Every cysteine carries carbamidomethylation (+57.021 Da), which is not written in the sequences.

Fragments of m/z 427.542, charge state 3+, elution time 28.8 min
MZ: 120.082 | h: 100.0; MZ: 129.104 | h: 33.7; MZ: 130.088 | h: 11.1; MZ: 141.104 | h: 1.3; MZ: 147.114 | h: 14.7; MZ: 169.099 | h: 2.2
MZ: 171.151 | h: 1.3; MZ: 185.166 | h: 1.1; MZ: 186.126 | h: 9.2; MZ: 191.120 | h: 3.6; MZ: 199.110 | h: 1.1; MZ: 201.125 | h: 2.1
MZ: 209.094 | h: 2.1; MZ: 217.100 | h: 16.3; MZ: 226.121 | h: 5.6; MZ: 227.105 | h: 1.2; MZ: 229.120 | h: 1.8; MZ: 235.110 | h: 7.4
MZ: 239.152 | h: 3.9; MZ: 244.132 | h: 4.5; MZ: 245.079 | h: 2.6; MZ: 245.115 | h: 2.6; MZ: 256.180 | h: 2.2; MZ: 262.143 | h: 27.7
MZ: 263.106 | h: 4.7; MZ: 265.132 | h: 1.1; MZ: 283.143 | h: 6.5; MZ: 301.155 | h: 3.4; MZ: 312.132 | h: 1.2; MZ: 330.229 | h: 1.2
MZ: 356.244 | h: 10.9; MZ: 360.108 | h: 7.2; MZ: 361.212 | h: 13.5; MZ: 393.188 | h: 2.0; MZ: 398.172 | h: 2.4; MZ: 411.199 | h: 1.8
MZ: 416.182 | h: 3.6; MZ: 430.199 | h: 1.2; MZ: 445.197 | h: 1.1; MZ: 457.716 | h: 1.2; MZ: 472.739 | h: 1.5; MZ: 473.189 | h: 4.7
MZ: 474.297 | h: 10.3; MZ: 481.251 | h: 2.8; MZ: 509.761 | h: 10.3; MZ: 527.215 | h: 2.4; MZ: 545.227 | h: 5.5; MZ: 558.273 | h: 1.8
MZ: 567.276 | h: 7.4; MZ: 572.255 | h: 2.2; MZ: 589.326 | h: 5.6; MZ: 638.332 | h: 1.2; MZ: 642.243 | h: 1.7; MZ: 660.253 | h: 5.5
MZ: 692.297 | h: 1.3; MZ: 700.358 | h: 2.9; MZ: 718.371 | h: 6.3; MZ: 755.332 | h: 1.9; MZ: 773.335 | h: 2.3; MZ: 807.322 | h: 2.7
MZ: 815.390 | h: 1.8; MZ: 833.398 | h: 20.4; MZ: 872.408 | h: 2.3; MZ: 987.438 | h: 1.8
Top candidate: FDGKN[Deamidated]EDLVDK (99%)
Elemental formula: C55H85N13O22
Intensity explained: 76%
From protein: Ubiquitin thioesterase otulin (OTULIN, Q96BN8)
Taxon: Homo sapiens
Measured neutral mass: 1279.604 Da
Residues whose order the peaks leave open: none
Fragment assignments: 147.114: y1, 262.143: y2, 361.212: y3, 474.297: y4, 589.326: y5, 718.371: y6, 833.398: y7, 481.251: y8(2+), 509.761: y9(2+), 567.276: y10(2+), 263.106: b2, 692.297: b6, 807.322: b7, 129.104: y1-H2O, 130.088: y1-NH3, 244.132: y2-H2O, 245.115: y2-NH3, 700.358: y6-H2O, 815.390: y7-H2O, 472.739: y8-NH3(2+), 558.273: y10-H2O(2+), 235.110: a2, 186.126: internal GK, 201.125: internal DL-CO, 229.120: internal DL, 245.079: internal N[Deamidated]E, 301.155: internal DGK, 360.108: internal N[Deamidated]ED, 416.182: internal DGKN[Deamidated], 430.199: internal GKN[Deamidated]E, 120.082: imm(F)

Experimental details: Sample source (organism): Homo sapiens. Protein digestion was performed with trypsin. The data were collected using HCD fragmentation.